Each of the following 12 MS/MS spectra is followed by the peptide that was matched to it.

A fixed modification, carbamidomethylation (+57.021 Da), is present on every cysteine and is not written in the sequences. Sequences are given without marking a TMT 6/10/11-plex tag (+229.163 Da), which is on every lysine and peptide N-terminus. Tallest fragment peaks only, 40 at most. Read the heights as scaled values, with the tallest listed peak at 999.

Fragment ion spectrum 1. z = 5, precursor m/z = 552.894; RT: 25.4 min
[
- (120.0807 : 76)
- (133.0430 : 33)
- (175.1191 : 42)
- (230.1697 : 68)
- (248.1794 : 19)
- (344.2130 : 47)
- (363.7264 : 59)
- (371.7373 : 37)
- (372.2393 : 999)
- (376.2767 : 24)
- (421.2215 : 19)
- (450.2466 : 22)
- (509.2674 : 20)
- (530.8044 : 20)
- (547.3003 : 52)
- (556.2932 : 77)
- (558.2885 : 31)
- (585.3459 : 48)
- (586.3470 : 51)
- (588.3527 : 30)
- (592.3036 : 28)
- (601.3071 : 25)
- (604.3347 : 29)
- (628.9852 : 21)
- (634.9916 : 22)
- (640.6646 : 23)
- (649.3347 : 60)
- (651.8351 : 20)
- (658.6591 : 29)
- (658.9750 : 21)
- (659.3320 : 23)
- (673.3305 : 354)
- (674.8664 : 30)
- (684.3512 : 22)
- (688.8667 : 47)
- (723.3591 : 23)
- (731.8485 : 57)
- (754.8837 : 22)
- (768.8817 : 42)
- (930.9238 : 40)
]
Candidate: NPDRELRPWCFTTDPNKR
Match confidence: secure, 99%
Matched intensity: 75%
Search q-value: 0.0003
Source protein: Plasminogen (PLG, P00747)
Species: Homo sapiens
Peak identities:
* 120.0807 = immonium F
* 133.0430 = immonium C(cam)
* 175.1191 = y1
* 230.1697 = intact tag
* 344.2130 = b1
* 363.7264 = y4-NH3(2+)
* 372.2393 = y4(2+)
* 421.2215 = b5(2+)
* 530.8044 = y7(2+)
* 547.3003 = b7-NH3(2+)
* 556.2932 = b3
* 601.3071 = b12(3+)
* 604.3347 = b8(2+)
* 634.9916 = b13(3+)
* 673.3305 = b14(3+)
* 684.3512 = y9(2+)
* 688.8667 = b9-NH3(2+)
* 768.8817 = b10-NH3(2+)

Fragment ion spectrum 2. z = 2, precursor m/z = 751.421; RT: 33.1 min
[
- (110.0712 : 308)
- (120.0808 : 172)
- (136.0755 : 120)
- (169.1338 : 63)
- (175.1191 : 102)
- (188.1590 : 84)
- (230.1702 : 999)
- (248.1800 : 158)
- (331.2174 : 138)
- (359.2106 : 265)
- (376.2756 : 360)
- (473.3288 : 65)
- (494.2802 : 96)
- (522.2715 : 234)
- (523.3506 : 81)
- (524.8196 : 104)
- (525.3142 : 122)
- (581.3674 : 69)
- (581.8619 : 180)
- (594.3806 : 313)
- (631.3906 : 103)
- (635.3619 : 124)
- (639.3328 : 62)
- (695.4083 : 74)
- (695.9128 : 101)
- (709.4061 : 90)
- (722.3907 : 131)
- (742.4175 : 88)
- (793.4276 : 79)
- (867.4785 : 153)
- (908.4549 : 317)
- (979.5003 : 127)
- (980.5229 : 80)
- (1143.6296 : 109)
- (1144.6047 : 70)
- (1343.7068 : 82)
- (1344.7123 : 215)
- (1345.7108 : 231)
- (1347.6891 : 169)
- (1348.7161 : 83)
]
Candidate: EYLSADAFK
Match confidence: secure, 99%
Matched intensity: 61%
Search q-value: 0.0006
Source protein: Endoplasmic reticulum aminopeptidase 1 (ERAP1, Q9NZ08)
Species: Homo sapiens
Peak identities:
* 120.0808 = immonium F
* 136.0755 = immonium Y
* 230.1702 = intact tag
* 331.2174 = a1
* 359.2106 = b1
* 376.2756 = y1
* 494.2802 = a2
* 522.2715 = b2
* 523.3506 = y2
* 594.3806 = y3
* 635.3619 = b3
* 709.4061 = y4
* 722.3907 = b4
* 742.4175 = p-H2O(2+)
* 793.4276 = b5
* 867.4785 = y6
* 908.4549 = b6
* 979.5003 = b7
* 1143.6296 = y8

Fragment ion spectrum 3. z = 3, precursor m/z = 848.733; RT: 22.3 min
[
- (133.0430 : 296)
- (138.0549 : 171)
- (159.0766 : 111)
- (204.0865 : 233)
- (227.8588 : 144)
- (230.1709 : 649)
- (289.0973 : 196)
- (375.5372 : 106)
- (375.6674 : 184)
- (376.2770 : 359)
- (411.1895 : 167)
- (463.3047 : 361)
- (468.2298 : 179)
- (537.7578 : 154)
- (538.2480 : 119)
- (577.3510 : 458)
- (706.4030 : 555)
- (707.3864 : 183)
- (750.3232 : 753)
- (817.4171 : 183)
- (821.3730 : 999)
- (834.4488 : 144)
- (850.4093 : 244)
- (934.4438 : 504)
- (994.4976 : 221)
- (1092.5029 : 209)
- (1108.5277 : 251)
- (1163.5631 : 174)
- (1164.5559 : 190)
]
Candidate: SASCDALTGACLNCQENSK
Match confidence: secure, 99%
Matched intensity: 76%
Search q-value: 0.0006
Source protein: Multiple epidermal growth factor-like domains protein 9 (MEGF9, Q9H1U4)
Species: Homo sapiens
Peak identities:
* 133.0430 = immonium C(cam)
* 159.0766 = AS internal
* 230.1709 = intact tag
* 289.0973 = CQ internal
* 376.2770 = y1
* 463.3047 = y2
* 577.3510 = y3
* 706.4030 = y4
* 750.3232 = b5
* 817.4171 = y5-NH3
* 821.3730 = b6
* 834.4488 = y5
* 934.4438 = b7
* 994.4976 = y6
* 1092.5029 = b9
* 1108.5277 = y7
* 1163.5631 = b10

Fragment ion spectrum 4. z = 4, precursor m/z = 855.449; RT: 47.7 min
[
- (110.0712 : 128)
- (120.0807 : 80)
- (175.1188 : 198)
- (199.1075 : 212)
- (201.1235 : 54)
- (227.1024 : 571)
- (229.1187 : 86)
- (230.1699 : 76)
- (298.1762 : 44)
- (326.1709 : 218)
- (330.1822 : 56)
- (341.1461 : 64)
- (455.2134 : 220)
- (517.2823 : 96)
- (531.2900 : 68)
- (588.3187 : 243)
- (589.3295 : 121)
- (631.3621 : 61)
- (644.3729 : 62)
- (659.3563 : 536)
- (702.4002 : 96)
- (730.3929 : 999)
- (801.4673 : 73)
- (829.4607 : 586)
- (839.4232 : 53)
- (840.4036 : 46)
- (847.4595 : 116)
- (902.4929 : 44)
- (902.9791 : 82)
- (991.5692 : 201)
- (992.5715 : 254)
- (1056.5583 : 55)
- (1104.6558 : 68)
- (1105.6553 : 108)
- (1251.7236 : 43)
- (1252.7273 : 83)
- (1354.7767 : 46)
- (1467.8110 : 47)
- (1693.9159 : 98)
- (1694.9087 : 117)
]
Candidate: GTEAAAVPEVELSDQPENTFLHPIIQIDR
Match confidence: probable, 90%
Matched intensity: 79%
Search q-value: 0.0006
Source protein: Thyroxine-binding globulin (SERPINA7, P05543)
Species: Homo sapiens
Peak identities:
* 110.0712 = immonium H
* 120.0807 = immonium F
* 175.1188 = y1
* 199.1075 = PE-CO internal
* 201.1235 = LS internal
* 227.1024 = PE internal
* 229.1187 = EV internal
* 230.1699 = intact tag
* 326.1709 = VPE internal
* 341.1461 = DQP internal
* 455.2134 = PEVE internal
* 517.2823 = b3
* 531.2900 = y4
* 588.3187 = b4
* 631.3621 = a5
* 644.3729 = y5
* 659.3563 = b5
* 702.4002 = a6
* 730.3929 = b6
* 801.4673 = a7
* 829.4607 = b7
* 991.5692 = y8
* 1104.6558 = y9
* 1251.7236 = y10

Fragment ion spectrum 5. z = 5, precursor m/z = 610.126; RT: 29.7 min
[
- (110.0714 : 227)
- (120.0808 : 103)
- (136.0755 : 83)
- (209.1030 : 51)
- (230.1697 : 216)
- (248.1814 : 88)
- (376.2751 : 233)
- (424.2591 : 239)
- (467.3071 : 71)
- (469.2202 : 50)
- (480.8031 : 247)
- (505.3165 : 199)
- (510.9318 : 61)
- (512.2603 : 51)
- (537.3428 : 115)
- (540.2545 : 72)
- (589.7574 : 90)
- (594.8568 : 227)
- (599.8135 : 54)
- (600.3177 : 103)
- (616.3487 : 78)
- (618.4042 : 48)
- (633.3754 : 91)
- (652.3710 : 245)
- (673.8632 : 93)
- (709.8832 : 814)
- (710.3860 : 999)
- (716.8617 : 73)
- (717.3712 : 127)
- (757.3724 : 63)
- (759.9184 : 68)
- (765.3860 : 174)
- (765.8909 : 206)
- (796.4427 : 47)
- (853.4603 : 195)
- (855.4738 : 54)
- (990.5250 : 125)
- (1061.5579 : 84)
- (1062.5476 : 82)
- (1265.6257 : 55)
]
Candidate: KMEIIDDDVPSFHAHGYQEK
Match confidence: secure, 99%
Matched intensity: 83%
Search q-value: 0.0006
Source protein: Beta-crystallin B2 (CRYBB2, P43320)
Species: Homo sapiens
Peak identities:
* 110.0714 = immonium H
* 120.0808 = immonium F
* 136.0755 = immonium Y
* 209.1030 = HA internal
* 230.1697 = intact tag
* 376.2751 = y1
* 424.2591 = b3(2+)
* 469.2202 = PSFH internal
* 480.8031 = b4(2+)
* 505.3165 = y2
* 537.3428 = b5(2+)
* 540.2545 = PSFHA internal
* 594.8568 = b6(2+)
* 599.8135 = y8(2+)
* 616.3487 = y3-NH3
* 633.3754 = y3
* 652.3710 = b7(2+)
* 709.8832 = b8(2+)
* 710.3860 = b8(2+) isotope
* 716.8617 = y10(2+)
* 765.3860 = y11(2+)
* 765.8909 = y11(2+) isotope
* 796.4427 = y4
* 853.4603 = y5
* 990.5250 = y6
* 1061.5579 = y7

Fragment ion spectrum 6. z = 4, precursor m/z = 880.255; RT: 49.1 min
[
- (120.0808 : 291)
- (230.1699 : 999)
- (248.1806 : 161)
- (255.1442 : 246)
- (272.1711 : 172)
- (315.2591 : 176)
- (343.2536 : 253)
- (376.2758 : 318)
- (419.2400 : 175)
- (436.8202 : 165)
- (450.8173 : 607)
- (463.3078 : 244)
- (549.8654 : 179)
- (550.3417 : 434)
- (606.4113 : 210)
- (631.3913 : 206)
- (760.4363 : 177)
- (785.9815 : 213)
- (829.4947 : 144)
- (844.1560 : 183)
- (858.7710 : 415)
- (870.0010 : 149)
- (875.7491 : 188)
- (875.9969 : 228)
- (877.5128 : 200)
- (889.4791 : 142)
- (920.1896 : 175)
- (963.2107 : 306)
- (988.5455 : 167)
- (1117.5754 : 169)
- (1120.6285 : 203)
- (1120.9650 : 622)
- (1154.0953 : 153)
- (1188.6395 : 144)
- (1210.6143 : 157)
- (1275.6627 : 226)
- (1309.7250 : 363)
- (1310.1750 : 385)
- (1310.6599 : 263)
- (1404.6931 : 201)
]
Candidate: LSLKPTLTEESVKESAEVEEIVFPR
Match confidence: secure, 99%
Matched intensity: 61%
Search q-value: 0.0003
Source protein: Cadherin-2 (CDH2, P19022)
Species: Homo sapiens
Peak identities:
* 120.0808 = immonium F
* 230.1699 = intact tag
* 255.1442 = y2-NH3
* 272.1711 = y2
* 315.2591 = a1
* 343.2536 = b1
* 419.2400 = y3
* 450.8173 = b4(2+)
* 549.8654 = b6(2+)
* 606.4113 = b7(2+)
* 631.3913 = y5
* 760.4363 = y6
* 785.9815 = b10(2+)
* 829.4947 = b11(2+)
* 844.1560 = b17(3+)
* 875.7491 = p-H2O(4+)
* 875.9969 = p-NH3(4+)
* 889.4791 = y7
* 920.1896 = b19(3+)
* 963.2107 = b20(3+)
* 988.5455 = y8
* 1117.5754 = y9
* 1154.0953 = y18(2+)
* 1188.6395 = y10
* 1275.6627 = y11
* 1404.6931 = y12

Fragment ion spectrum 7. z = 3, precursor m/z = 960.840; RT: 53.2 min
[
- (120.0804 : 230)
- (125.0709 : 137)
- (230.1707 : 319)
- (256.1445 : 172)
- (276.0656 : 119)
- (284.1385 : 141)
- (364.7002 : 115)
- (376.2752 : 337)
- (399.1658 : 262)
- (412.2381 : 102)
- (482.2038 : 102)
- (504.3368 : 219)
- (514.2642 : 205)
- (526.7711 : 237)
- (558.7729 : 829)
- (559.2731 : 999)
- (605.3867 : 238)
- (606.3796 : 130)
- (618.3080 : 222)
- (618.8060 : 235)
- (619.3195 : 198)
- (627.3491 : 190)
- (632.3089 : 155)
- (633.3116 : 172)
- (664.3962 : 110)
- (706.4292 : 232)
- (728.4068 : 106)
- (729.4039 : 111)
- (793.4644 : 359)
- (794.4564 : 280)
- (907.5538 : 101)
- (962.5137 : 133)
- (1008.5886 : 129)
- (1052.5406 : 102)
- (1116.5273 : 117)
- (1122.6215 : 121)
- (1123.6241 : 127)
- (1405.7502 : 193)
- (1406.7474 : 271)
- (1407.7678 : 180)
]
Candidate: M(+15.99)HITLCDFIVPWDTLSTTQK
Match confidence: secure, 99%
Matched intensity: 73%
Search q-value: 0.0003
Source protein: Metalloproteinase inhibitor 2 (TIMP2, P16035)
Species: Homo sapiens
Peak identities:
* 120.0804 = immonium F
* 230.1707 = intact tag
* 256.1445 = PW-CO internal
* 276.0656 = CD internal
* 284.1385 = PW internal
* 364.7002 = b4(2+)
* 376.2752 = y1
* 399.1658 = PWD internal
* 412.2381 = b5-H2O(2+)
* 504.3368 = y2
* 514.2642 = b2
* 558.7729 = b7(2+)
* 559.2731 = b7(2+) isotope
* 605.3867 = y3
* 627.3491 = b3
* 632.3089 = b8(2+)
* 664.3962 = b4-CH4SO
* 706.4292 = y4
* 728.4068 = b4
* 793.4644 = y5
* 1052.5406 = b7-CH4SO
* 1116.5273 = b7
* 1122.6215 = y8
* 1123.6241 = y8 isotope
* 1405.7502 = y10
* 1406.7474 = y10 isotope

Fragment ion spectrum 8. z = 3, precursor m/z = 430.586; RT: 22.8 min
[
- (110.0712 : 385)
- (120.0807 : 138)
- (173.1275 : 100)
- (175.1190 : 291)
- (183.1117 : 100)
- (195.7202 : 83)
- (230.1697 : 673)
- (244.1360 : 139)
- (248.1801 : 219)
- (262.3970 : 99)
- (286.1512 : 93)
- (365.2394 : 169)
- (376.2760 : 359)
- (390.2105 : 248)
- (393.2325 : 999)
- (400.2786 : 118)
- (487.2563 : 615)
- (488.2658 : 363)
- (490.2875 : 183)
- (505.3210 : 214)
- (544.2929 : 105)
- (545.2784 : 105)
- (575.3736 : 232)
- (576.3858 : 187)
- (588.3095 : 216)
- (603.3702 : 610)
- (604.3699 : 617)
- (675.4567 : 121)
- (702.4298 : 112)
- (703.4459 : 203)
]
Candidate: YPIVTPSQR
Match confidence: secure, 99%
Matched intensity: 57%
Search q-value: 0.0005
Source protein: Brevican core protein (BCAN, Q96GW7)
Species: Homo sapiens
Peak identities:
* 175.1190 = y1
* 230.1697 = intact tag
* 244.1360 = y4(2+)
* 286.1512 = y2-NH3
* 365.2394 = a1
* 390.2105 = y3
* 393.2325 = b1
* 487.2563 = y4
* 490.2875 = b2
* 575.3736 = a3
* 588.3095 = y5
* 603.3702 = b3
* 702.4298 = b4

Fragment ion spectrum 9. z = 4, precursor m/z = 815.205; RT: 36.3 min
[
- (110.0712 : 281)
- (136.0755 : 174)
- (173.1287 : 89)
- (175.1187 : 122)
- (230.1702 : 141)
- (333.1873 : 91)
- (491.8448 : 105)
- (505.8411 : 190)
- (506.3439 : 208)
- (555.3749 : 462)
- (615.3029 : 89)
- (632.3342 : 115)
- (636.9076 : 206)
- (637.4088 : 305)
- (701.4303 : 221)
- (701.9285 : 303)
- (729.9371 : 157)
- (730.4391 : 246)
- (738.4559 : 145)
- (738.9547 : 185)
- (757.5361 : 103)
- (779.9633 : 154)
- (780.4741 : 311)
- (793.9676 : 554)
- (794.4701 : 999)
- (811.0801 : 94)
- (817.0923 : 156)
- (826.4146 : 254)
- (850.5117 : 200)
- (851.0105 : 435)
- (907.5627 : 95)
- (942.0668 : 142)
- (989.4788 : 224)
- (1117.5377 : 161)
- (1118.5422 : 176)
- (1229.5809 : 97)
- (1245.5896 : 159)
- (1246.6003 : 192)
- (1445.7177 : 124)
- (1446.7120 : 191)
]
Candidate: GLKPGVVYEGQLISIQQYGHQEVTR
Match confidence: secure, 99%
Matched intensity: 76%
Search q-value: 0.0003
Source protein: Fibronectin (FN1, P02751)
Species: Homo sapiens
Peak identities:
* 110.0712 = immonium H
* 136.0755 = immonium Y
* 175.1187 = y1
* 230.1702 = intact tag
* 505.8411 = b6(2+)
* 506.3439 = b6(2+) isotope
* 555.3749 = b7(2+)
* 615.3029 = y5-NH3
* 632.3342 = y5
* 636.9076 = b8(2+)
* 637.4088 = b8(2+) isotope
* 701.4303 = b9(2+)
* 701.9285 = b9(2+) isotope
* 729.9371 = b10(2+)
* 730.4391 = b10(2+) isotope
* 757.5361 = b3
* 793.9676 = b11(2+)
* 794.4701 = b11(2+) isotope
* 826.4146 = y7
* 850.5117 = b12(2+)
* 989.4788 = y8
* 1117.5377 = y9
* 1118.5422 = y9 isotope
* 1245.5896 = y10
* 1246.6003 = y10 isotope
* 1445.7177 = y12
* 1446.7120 = y12 isotope

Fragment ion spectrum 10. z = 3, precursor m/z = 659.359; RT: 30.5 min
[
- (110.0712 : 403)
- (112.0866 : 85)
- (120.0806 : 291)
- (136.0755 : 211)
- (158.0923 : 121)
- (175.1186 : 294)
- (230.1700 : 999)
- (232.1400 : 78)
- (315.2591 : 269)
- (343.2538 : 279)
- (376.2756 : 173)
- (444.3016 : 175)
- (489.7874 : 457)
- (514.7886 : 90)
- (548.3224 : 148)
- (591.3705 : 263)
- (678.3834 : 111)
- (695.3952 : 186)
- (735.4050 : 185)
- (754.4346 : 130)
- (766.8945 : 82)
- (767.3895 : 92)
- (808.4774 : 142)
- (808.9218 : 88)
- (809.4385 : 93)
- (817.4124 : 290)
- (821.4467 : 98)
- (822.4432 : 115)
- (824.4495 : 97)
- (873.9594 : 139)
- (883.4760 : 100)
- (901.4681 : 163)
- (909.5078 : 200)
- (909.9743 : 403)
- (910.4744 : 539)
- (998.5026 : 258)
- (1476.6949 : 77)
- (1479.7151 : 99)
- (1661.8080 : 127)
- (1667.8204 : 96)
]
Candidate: ITFYEDKNFQGR
Match confidence: secure, 99%
Matched intensity: 58%
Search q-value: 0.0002
Source protein: Gamma-crystallin S (CRYGS, P22914)
Species: Homo sapiens
Peak identities:
* 112.0866 = immonium R-NH3
* 120.0806 = immonium F
* 136.0755 = immonium Y
* 158.0923 = y1-NH3
* 175.1186 = y1
* 230.1700 = intact tag
* 232.1400 = y2
* 315.2591 = a1
* 343.2538 = b1
* 444.3016 = b2
* 489.7874 = y6(2+)
* 591.3705 = b3
* 678.3834 = b7(2+)
* 735.4050 = b8(2+)
* 754.4346 = b4
* 766.8945 = y10(2+)
* 767.3895 = y10(2+) isotope
* 817.4124 = y11(2+)
* 883.4760 = b5
* 998.5026 = b6

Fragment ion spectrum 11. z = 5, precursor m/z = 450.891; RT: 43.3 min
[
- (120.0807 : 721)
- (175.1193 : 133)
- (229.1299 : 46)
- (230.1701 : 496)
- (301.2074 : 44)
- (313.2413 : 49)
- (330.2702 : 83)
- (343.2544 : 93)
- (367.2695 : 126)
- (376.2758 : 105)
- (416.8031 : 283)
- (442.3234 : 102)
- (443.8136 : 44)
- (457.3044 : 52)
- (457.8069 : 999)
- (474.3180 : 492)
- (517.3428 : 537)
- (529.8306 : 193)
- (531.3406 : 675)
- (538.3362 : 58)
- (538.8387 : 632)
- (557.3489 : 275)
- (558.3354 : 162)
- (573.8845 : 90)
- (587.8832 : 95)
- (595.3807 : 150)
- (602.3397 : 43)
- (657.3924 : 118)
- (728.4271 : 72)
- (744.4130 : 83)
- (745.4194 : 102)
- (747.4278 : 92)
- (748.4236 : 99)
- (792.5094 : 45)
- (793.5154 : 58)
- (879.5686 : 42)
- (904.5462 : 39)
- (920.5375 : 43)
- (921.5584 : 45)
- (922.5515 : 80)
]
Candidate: LVDKFLEDVKK
Match confidence: secure, 99%
Matched intensity: 71%
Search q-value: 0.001
Source protein: Alpha-1-antitrypsin (SERPINA1, P01009)
Species: Homo sapiens
Peak identities:
* 120.0807 = immonium F
* 230.1701 = intact tag
* 343.2544 = b1
* 367.2695 = y2(2+)
* 376.2758 = y1
* 416.8031 = y3(2+)
* 442.3234 = b2
* 457.8069 = b4(2+)
* 474.3180 = y4(2+)
* 529.8306 = y5-H2O(2+)
* 531.3406 = b5(2+)
* 538.8387 = y5(2+)
* 557.3489 = b3
* 587.8832 = b6(2+)
* 595.3807 = y6(2+)

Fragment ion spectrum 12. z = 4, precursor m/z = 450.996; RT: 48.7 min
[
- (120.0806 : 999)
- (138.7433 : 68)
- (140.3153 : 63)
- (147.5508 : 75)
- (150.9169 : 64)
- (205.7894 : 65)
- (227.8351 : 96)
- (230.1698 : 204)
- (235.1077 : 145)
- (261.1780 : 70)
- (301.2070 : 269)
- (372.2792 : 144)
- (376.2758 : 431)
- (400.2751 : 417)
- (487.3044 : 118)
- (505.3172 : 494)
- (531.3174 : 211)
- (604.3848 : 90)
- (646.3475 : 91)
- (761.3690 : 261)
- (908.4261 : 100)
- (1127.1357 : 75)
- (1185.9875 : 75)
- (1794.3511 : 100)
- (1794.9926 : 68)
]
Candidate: AVMDDFAAFVEK
Match confidence: secure, 99%
Matched intensity: 78%
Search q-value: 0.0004
Source protein: Albumin (ALB, P02768)
Species: Homo sapiens
Peak identities:
* 120.0806 = immonium F
* 230.1698 = intact tag
* 301.2070 = b1
* 372.2792 = a2
* 376.2758 = y1
* 400.2751 = b2
* 487.3044 = y2-H2O
* 505.3172 = y2
* 531.3174 = b3
* 604.3848 = y3
* 646.3475 = b4
* 761.3690 = b5

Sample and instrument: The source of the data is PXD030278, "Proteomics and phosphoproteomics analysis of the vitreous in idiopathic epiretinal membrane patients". Source organism: Homo sapiens. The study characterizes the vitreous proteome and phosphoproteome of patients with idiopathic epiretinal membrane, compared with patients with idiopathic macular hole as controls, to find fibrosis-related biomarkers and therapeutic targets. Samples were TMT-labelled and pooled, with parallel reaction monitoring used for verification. Experimental condition: material: vitreous humor. The peptides result from digestion with trypsin. Instrument = Orbitrap Exploris 480; fragmentation = HCD.